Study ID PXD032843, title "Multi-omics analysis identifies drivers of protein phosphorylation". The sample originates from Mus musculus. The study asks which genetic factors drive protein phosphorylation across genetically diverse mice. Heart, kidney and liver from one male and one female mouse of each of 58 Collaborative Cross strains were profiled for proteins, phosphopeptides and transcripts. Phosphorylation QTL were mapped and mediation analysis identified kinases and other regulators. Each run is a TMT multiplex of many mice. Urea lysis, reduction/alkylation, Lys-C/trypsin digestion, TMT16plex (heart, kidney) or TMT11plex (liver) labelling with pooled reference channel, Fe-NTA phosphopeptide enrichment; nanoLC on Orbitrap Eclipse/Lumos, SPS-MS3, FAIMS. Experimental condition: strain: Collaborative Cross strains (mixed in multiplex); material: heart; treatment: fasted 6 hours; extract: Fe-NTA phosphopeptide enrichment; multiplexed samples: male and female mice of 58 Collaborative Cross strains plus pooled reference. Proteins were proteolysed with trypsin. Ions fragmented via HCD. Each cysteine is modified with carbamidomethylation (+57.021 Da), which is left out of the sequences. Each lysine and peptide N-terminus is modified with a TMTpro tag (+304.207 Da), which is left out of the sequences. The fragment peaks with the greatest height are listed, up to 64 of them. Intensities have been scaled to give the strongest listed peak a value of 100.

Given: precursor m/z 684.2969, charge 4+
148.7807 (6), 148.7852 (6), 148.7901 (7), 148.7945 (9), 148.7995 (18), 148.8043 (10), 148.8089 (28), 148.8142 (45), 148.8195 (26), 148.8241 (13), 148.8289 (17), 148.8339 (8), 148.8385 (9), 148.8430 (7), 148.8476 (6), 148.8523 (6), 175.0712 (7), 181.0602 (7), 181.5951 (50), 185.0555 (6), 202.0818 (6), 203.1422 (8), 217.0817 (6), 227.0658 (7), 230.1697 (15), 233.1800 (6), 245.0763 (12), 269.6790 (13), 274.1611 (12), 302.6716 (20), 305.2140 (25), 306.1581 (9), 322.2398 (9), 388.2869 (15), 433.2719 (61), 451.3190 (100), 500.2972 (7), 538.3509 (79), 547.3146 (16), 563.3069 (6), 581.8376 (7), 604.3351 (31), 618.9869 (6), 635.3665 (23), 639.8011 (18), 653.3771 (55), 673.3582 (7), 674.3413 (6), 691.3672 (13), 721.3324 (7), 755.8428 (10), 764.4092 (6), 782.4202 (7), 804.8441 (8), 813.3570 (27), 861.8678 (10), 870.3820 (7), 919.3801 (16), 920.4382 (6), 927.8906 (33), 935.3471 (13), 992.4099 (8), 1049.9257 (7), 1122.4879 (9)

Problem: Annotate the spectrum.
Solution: 451.3190 = y1, 538.3509 = y2, 269.6790 = y2 2+, 653.3771 = y3, 782.4202 = y4, 433.2719 = b1, 547.3146 = b2, 604.3351 = b3, 691.3672 = b4, 920.4382 = b6, 1122.4879 = b8, 639.8011 = b9 2+, 721.3324 = b10 2+, 635.3665 = y3-H2O, 764.4092 = y4-H2O, 673.3582 = b4-H2O, 674.3413 = b4-NH3, 755.8428 = b11-H3PO4 2+, 813.3570 = b12-H3PO4 2+, 870.3820 = b13-H3PO4 2+, 927.8906 = b14-H3PO4 2+, 992.4099 = b15-H3PO4 2+, 1049.9257 = b16-H3PO4 2+, 202.0818 = internal-SN, 217.0817 = internal-DE-CO, 227.0658 = internal-DE-H2O, 245.0763 = internal-DE, 305.2140 = intact tag

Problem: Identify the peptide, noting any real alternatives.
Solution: QNGSNDSDRYS(ph)DNDEDSK
Confidence: 98%

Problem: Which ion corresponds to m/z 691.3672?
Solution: m/z 691.3672 is b4: the first 4 residues (QNGS), charge 1+.